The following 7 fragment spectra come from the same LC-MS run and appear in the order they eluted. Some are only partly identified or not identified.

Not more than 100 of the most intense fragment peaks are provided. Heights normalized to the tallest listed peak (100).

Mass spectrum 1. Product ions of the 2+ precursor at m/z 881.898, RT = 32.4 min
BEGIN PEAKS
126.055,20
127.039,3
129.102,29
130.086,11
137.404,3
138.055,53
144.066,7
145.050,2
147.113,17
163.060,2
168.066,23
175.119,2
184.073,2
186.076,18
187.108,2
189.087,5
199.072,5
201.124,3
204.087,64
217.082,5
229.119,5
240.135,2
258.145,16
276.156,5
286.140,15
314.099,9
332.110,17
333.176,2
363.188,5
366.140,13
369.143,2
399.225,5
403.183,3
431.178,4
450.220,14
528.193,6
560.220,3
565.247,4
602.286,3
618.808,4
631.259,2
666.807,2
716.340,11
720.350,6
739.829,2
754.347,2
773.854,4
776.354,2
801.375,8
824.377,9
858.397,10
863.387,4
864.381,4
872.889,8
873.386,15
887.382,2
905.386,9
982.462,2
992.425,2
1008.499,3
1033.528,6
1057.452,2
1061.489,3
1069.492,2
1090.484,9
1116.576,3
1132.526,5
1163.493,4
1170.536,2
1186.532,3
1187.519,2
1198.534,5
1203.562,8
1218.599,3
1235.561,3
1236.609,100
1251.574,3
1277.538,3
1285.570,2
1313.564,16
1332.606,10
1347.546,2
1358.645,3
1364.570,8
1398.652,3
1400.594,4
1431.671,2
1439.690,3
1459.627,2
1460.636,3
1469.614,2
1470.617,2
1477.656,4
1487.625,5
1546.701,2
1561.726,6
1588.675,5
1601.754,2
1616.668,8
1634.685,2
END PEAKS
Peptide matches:
1) (+57.02)-VEISNGNESSNNQGEK 75%
Peak identities: a1 (129.102) | y1 (147.113) | a2 (258.145) | b2 (286.140) | prec-NH3 2+ (873.386) | y1-NH3 (130.086) | b15 (1616.668) | prec-H2O 2+ (872.889) | y13 (1364.570) | y2 (276.156) | b3 (399.225) | b14 (1487.625) | y15-H2O (1588.675) | y11 (1163.493) | y14 (1477.656) | y8 (863.387) | y14-NH3 (1460.636) | y12 (1277.538) | y7 (776.354) | y3 (333.176) | y13-NH3 (1347.546) | b10-NH3 (1057.452) | y9 (992.425) | b14-NH3 (1470.617)

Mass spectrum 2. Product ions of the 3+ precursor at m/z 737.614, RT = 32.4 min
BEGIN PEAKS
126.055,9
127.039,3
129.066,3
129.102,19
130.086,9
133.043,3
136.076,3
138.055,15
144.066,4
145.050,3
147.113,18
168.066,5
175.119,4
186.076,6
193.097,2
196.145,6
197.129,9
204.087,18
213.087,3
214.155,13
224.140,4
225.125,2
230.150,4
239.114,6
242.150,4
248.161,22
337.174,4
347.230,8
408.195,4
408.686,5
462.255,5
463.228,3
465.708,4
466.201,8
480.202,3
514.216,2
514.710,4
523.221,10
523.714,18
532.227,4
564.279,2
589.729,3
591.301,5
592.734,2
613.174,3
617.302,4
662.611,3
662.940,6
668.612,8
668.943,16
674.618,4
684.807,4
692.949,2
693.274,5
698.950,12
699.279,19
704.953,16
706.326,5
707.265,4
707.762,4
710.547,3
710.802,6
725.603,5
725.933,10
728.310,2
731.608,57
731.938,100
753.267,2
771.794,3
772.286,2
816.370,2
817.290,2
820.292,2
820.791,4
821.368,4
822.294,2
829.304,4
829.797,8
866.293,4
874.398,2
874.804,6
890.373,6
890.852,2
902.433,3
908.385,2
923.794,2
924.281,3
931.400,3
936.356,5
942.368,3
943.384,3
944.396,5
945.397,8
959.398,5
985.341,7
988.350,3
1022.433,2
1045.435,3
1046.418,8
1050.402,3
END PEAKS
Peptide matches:
1) QLTHTHDDDC(+57.02)S(+79.97)DDEDVTK 90%
Modifications: carbamidomethylation on C10 and phosphorylation on S11
Explained intensity: 57%
Peak identities: prec-NH3 3+ (731.938) | prec-H2O 3+ (731.608) | y2 (248.161) | y1-H2O (129.102) | b9-NH3 2+ (523.714) | y1 (147.113) | prec-H3PO4 3+ (704.953) | a2 (214.155) | b9-H2O 2+ (523.221) | y1-NH3 (130.086) | b9-NH3 (1046.418) | b8-NH3 2+ (466.201) | y3 (347.230) | y16 2+ (985.341) | internal-TH (239.114) | y8-H3PO4 (890.373) | y4 (462.255) | b7-NH3 2+ (408.686) | y6 (706.326) | y5 (591.301) | y16-H3PO4 2+ (936.356) | b7-H2O 2+ (408.195) | y2-H2O (230.150) | b8-H2O 2+ (465.708) | b9 2+ (532.227) | b2 (242.150) | y14 2+ (866.293) | b2-H2O (224.140) | y9-H3PO4 (1050.402) | b15-NH3 2+ (924.281) | Imm-C(cam) (133.043) | y8 (988.350) | b4-NH3 (463.228) | b8-NH3 (931.400) | b9-H2O (1045.435) | b15-H2O 2+ (923.794) | b2-NH3 (225.125) | y14-H3PO4 2+ (817.290) | b5-NH3 (564.279) | b7-NH3 (816.370)

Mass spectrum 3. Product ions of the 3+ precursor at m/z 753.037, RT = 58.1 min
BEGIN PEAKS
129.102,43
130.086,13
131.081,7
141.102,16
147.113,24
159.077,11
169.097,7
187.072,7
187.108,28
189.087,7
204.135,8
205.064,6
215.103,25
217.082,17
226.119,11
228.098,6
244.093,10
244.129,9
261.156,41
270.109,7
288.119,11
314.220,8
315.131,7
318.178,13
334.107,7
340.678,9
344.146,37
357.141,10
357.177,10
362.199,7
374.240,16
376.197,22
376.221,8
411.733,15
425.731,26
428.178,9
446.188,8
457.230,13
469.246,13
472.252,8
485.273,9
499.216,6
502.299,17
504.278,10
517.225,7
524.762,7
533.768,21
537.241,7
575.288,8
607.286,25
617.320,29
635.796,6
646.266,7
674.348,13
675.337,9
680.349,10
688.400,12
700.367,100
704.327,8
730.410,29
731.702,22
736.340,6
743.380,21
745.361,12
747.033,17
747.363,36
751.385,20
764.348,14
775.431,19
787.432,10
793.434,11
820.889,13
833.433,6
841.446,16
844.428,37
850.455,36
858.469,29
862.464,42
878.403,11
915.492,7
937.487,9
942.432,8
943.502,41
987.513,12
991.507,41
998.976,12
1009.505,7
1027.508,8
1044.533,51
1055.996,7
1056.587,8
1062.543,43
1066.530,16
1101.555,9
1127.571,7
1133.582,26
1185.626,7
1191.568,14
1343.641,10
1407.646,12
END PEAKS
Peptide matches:
1) (+57.02)-KKHNDAVSEM(+15.99)GEQLDQLNK 60%
2) KKH(+57.02)NDAVSEM(+15.99)GEQLDQLNK 5%
3) KK(+57.02)HNDAVSEM(+15.99)GEQLDQLNK 5%
Peak identities (best match): y9 (1044.533) | y1-H2O (129.102) | y2 (261.156) | b7 (850.455) | prec-NH3 3+ (747.363) | y7 (858.469) | y6 (730.410) | y5 (617.320) | internal-VS (187.108) | b7 2+ (425.731) | b10 2+ (607.286) | y1 (147.113) | prec-CH4SO 3+ (731.702) | b6 2+ (376.197) | b9 2+ (533.768) | b6 (751.385) | internal-SE (217.082) | prec-H2O 3+ (747.033) | y4 (502.299) | b9 (1066.530) | y3 (374.240) | y7-NH3 (841.446) | b13 2+ (764.348) | y10 (1191.568) | b8 2+ (469.246) | b14 2+ (820.889) | y1-NH3 (130.086) | y12 (1407.646) | y8 (987.513) | b17 2+ (998.976) | internal-DA-CO (159.077) | b15 2+ (878.403) | internal-DQ (244.093) | internal-QLD (357.177) | b5 (680.349) | y12-CH4SO (1343.641) | b5 2+ (340.678) | b8 (937.487) | y2-NH3 (244.129) | y4-NH3 (485.273) | b2 (314.220) | y9-NH3 (1027.508) | b16 2+ (942.432) | y12 2+ (704.327) | y2 2+ (131.081) | internal-GEQ (315.131) | internal-SE-CO (189.087) | internal-EM(+15.99)G (334.107) | internal-VS-H2O (169.097) | y10-CH4SO (1127.571) | b9-H2O 2+ (524.762) | internal-DA (187.072) | b18 2+ (1055.996) | b11 2+ (635.796) | b7-NH3 (833.433) | internal-M(+15.99)G (205.064)

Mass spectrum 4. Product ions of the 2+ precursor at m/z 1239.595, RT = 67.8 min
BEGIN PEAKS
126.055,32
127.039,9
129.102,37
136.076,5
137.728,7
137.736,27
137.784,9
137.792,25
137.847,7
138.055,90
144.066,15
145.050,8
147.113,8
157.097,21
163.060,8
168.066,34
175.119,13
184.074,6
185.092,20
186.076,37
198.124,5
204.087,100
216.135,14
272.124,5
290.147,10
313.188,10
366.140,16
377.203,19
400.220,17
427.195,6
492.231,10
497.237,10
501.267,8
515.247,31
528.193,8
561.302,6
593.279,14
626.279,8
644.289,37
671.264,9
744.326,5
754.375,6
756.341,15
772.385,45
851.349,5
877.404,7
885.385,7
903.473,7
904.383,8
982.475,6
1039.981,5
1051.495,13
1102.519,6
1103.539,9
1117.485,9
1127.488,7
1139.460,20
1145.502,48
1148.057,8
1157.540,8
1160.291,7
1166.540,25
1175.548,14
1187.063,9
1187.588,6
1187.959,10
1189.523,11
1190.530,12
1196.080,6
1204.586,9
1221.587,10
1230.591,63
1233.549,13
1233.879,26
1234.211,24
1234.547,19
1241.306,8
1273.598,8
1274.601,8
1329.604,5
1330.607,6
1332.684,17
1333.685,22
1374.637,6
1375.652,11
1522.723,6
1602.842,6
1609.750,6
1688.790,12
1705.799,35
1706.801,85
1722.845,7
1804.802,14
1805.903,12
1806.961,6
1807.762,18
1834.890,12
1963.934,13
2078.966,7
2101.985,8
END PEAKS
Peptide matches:
1) SPSKDEKPSFTKPYEYTDTEK as its M+1 isotope 99%
Modifications: none
Explained intensity: 38%
Peak identities: y14 iso1 (1706.801) | y9 (1145.502) | b7 (772.385) | b6 (644.289) | y1-H2O (129.102) | y14 (1705.799) | b5 (515.247) | b12 iso1 (1333.685) | a2 (157.097) | b2 (185.092) | y3 (377.203) | b4 (400.220) | b12 (1332.684) | y6 (756.341) | y5 (593.279) | y11 iso1 (1375.652) | b5-H2O (497.237) | y4 (492.231) | internal-PSK (313.188) | y20-NH3 2+ (1187.063) | b10 (1103.539) | b11 (1204.586) | internal-KDEK (501.267) | y10 iso1 (1274.601) | y1 (147.113) | y10 (1273.598) | b6-H2O (626.279) | y9-H2O (1127.488) | y7 (885.385) | b7-H2O (754.375) | y11 (1374.637) | internal-PSFTK (561.302) | Imm-Y (136.076) | b3 (272.124)

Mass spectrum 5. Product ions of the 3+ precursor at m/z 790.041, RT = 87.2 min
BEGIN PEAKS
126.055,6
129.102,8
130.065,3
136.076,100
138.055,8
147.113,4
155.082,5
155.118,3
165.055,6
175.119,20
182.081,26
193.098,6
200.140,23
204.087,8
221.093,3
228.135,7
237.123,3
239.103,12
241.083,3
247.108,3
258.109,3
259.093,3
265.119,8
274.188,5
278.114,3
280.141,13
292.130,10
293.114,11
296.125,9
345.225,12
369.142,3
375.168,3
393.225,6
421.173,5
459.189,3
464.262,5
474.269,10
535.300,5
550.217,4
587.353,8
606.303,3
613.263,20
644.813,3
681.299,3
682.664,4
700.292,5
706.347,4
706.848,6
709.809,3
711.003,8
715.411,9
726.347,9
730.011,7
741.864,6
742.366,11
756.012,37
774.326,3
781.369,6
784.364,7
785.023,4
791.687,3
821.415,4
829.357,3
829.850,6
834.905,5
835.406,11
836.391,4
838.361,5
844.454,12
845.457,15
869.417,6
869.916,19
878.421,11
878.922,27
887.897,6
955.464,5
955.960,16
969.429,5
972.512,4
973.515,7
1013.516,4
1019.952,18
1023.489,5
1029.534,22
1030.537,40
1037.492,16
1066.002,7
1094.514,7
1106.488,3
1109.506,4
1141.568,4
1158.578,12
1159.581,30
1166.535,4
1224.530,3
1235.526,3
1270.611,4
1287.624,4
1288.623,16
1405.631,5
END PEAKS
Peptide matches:
1) AAHLAAHAQASTSHGAWSPGYGGY 99%
Modifications: none
Explained intensity: 29%
Organism: Bombyx mori
Peak identities: Imm-Y (136.076) | y1 (182.081) | y6 (613.263) | b3 (280.141) | y2 (239.103) | b16 2+ iso1 (742.366) | b18 2+ (878.421) | y3 (296.125) | prec-NH3 3+ (784.364) | b16 2+ (741.864) | b4 (393.225) | b18-H2O 2+ (869.417) | b15 2+ iso1 (706.848) | b6 (535.300) | b5 (464.262) | y7 (700.292) | b17 2+ (834.905) | b20 2+ (955.464) | b15 2+ (706.347) | y2-H2O (221.093) | y4 (459.189) | internal-PGYG (375.168) | y3-H2O (278.114)

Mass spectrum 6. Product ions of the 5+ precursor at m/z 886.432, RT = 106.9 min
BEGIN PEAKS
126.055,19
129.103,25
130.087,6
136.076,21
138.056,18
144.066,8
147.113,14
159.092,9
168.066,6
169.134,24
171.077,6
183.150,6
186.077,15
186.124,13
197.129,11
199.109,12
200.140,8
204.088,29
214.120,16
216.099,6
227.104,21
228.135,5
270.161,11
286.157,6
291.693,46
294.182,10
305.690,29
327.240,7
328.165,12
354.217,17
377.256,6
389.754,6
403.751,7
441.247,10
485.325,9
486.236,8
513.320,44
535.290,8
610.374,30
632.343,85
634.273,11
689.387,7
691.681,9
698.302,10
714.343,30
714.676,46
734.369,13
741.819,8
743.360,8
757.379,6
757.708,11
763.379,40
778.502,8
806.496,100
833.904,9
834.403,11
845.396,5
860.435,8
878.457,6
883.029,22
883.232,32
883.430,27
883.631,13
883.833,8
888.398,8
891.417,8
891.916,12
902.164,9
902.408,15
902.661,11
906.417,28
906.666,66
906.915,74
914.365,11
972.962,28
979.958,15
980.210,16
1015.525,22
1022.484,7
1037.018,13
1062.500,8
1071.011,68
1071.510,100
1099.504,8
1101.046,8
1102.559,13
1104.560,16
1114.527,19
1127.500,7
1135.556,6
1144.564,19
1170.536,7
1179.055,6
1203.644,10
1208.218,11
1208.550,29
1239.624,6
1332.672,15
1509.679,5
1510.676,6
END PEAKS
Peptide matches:
1) KVVWPPVPETN(+0.98)GYHNPQQQSPVYDNNAQHSPSAQPPYQK 80%
2) KVVWPPVPETNGYHN(+0.98)PQQQSPVYDNNAQHSPSAQPPYQK 10%
Peak identities (best match): b7 (806.496) | y19 2+ iso1 (1071.510) | y5 (632.343) | y19 2+ (1071.011) | y19 3+ iso1 (714.676) | b4 (513.320) | b20 3+ (763.379) | prec-NH3 5+ iso1 (883.232) | b5 (610.374) | y19 3+ (714.343) | b5 2+ (305.690) | y32 3+ iso1 (1208.550) | prec-NH3 5+ iso2 (883.430) | y1-H2O (129.103) | internal-PV-CO (169.134) | prec-NH3 5+ (883.029) | y9 (1015.525) | internal-PE (227.104) | Imm-Y (136.076) | y20 2+ (1114.527) | b20 2+ (1144.564) | b6 2+ (354.217) | y1 (147.113) | b19 3+ (734.369) | b18 2+ (1037.018) | prec-NH3 5+ iso3 (883.631) | y10 (1102.559) | internal-PE-CO (199.109) | y16 2+ iso1 (891.916) | y32 3+ (1208.218) | internal-PV (197.129) | y15 2+ iso1 (834.403) | internal-PPV (294.182) | Imm-W (159.092) | b18 3+ (691.681) | y15 2+ (833.904) | a4 (485.325) | y16 2+ (891.417) | b15 2+ (860.435) | y4 (535.290) | y19-NH3 2+ (1062.500) | a7 (778.502) | internal-QPPY (486.236) | y20 3+ (743.360) | b19 2+ (1101.046) | y18 2+ (1022.484) | b3 (327.240) | b7 2+ (403.751) | internal-QS (216.099) | y11 (1239.624) | b20-H2O 2+ (1135.556) | y1-NH3 (130.087) | internal-VW (286.157)

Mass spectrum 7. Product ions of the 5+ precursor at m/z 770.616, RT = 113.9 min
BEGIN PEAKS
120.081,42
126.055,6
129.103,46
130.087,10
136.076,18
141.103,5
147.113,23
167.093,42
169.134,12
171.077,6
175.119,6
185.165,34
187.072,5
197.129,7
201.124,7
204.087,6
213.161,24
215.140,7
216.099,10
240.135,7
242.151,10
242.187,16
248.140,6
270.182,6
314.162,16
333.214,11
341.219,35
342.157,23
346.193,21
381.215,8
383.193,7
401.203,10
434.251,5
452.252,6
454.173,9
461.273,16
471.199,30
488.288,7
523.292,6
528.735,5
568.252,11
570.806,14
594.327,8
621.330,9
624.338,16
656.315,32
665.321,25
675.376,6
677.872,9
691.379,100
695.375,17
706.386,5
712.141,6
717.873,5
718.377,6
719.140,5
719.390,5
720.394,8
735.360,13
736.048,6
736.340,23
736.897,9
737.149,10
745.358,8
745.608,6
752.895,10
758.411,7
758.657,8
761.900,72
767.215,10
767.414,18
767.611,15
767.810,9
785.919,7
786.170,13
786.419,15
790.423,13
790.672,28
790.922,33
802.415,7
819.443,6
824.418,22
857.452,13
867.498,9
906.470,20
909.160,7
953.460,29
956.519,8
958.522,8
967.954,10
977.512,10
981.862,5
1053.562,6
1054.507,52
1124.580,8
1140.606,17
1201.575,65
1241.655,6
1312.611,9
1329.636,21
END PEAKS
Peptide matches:
1) (+57.02)-HFEPPPSTITLRPQPPVHQKPSPVFASQPAAASFK 35%
Peak identities: y7 (691.379) | y1-H2O (129.103) | Imm-F (120.081) | a1 (167.093) | b3 (471.199) | b2 (342.157) | y1 (147.113) | y7 2+ (346.193) | y9 (906.470) | prec-NH3 5+ iso1 (767.414) | a2 (314.162) | prec-NH3 5+ iso2 (767.611) | b4 (568.252) | y1-NH3 (130.087) | prec-NH3 5+ (767.215) | y10 (977.512) | y15 2+ (752.895) | prec-NH3 5+ iso3 (767.810) | y6 (594.327) | y3 (381.215) | y11 (1124.580) | y8-NH3 (802.415) | internal-PPST (383.193) | b24 3+ (909.160) | internal-PAA (240.135) | y8 (819.443) | y5 (523.292) | y4 (452.252) | b28 3+ (1053.562) | b26 3+ (981.862)

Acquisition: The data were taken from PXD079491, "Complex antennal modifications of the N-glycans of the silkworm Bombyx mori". organism=Bombyx mori. The sample: extract: HILIC glycopeptide enrichment, trypsin in-solution digest. The peptides result from digestion with trypsin. Mass spectrometer: Q Exactive HF. Fragmentation method: HCD.